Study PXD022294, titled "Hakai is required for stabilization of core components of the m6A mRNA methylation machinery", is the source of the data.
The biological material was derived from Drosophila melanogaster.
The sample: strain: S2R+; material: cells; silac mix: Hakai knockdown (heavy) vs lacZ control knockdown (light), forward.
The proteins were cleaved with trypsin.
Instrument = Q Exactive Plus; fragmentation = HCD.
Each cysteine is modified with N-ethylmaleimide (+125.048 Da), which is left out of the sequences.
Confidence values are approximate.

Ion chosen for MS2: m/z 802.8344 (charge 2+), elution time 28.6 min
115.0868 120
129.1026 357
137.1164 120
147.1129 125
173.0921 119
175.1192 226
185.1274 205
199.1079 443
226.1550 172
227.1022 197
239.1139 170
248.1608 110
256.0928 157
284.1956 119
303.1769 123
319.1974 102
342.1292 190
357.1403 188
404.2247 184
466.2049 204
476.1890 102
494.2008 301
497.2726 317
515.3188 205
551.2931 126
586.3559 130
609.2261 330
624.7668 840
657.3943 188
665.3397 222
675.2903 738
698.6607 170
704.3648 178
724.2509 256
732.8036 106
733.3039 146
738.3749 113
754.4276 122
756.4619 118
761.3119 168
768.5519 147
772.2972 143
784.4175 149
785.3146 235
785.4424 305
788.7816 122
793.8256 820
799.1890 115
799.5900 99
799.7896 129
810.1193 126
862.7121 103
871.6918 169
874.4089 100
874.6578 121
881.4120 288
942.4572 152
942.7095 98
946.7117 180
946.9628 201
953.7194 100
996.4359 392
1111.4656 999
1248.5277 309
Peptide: [Delta:H(2)C(2)]-GGDTHDDSENFTGAR - 0.85
Mass error: +2.7 ppm; Bond coverage: 12 of 14; Measured neutral mass: 1603.654 Da
Peak assignments: 1111.4656 (y10); 624.7668 (y11++); 793.8256 (prec-H2O++); 675.2903 (y12++); 996.4359 (y9); 609.2261 (b6); 1248.5277 (y11); 494.2008 (b5); 881.4120 (y8); 724.2509 (b7); 175.1192 (y1); 665.3397 (y6); 466.2049 (a5); 357.1403 (b4); 404.2247 (y4); 239.1139 (internal TH); 761.3119 (y14++); 256.0928 (b3); 733.3039 (y13++ M+1); 551.2931 (y5); 303.1769 (y3); 732.8036 (y13++); 476.1890 (b5-H2O)